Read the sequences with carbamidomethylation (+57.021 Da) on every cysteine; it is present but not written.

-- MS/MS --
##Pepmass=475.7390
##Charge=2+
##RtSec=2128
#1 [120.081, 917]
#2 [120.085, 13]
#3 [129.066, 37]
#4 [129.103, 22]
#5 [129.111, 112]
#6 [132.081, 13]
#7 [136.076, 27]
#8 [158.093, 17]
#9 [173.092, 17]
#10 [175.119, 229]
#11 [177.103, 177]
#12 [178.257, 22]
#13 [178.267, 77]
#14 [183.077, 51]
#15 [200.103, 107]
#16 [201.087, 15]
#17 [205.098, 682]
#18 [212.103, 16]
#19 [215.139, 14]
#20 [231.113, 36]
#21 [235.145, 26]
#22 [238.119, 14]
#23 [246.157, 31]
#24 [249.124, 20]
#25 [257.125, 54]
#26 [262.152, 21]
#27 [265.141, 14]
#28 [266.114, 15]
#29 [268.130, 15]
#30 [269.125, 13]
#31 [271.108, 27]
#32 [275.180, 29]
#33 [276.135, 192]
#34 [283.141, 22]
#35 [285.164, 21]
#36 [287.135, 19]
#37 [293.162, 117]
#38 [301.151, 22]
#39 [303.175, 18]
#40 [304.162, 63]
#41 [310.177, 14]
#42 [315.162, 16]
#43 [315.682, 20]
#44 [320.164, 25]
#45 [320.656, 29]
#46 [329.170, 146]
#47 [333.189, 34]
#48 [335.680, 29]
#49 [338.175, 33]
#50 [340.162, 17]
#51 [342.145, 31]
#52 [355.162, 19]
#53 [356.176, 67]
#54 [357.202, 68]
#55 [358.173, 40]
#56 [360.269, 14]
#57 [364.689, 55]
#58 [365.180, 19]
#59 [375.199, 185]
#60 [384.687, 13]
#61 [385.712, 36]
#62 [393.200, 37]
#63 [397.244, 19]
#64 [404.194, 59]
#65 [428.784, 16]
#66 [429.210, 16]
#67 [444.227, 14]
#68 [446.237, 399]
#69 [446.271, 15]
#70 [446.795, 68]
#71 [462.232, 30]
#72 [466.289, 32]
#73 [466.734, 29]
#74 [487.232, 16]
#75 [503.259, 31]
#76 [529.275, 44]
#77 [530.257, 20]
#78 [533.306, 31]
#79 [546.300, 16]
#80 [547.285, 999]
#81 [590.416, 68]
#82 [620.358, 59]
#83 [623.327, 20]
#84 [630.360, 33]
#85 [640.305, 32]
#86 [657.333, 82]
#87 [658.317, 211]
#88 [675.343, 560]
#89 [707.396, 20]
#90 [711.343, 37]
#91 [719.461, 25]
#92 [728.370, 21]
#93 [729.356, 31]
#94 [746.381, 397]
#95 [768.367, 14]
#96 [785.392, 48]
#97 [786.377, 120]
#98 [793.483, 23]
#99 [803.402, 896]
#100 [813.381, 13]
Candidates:
* FGAQTAAER (prob. 99%)
Elemental formula: C40H63N13O14; Backbone bonds with an ion: 8 of 8; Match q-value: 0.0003; Residues the ladder does not order: none
Annotated peaks:
m/z 175.119: y1
m/z 304.162: y2
m/z 375.199: y3
m/z 446.237: y4
m/z 547.285: y5
m/z 675.343: y6
m/z 338.175: y6^2
m/z 746.381: y7
m/z 803.402: y8
m/z 205.098: b2
m/z 276.135: b3
m/z 404.194: b4
m/z 158.093: y1-NH3
m/z 287.135: y2-NH3
m/z 358.173: y3-NH3
m/z 429.210: y4-NH3
m/z 529.275: y5-H2O
m/z 530.257: y5-NH3
m/z 265.141: y5-H2O^2
m/z 657.333: y6-H2O
m/z 658.317: y6-NH3
m/z 329.170: y6-H2O^2
m/z 728.370: y7-H2O
m/z 729.356: y7-NH3
m/z 364.689: y7-H2O^2
m/z 365.180: y7-NH3^2
m/z 785.392: y8-H2O
m/z 786.377: y8-NH3
m/z 393.200: y8-H2O^2
m/z 487.232: b5-H2O
m/z 177.103: a2
m/z 466.734: precursor-H2O^2
m/z 129.066: internal-GA
m/z 173.092: internal-TA
m/z 183.077: internal-AE-H2O
m/z 200.103: internal-AQ
m/z 201.087: internal-AE
m/z 257.125: internal-GAQ
m/z 283.141: internal-AQT-H2O
m/z 301.151: internal-AQT
m/z 120.081: imm. F

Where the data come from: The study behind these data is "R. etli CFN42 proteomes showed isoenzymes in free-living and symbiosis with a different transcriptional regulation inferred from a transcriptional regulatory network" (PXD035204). Origin (species): Rhizobium etli CFN 42. Recorded for this sample: strain: CFN42; material: free-living cells; setting: free-living culture; time: 6 h growth; medium: minimal medium with ammonium chloride and succinate. The protease used was trypsin. Instrument used: LTQ. Fragmentation used: HCD.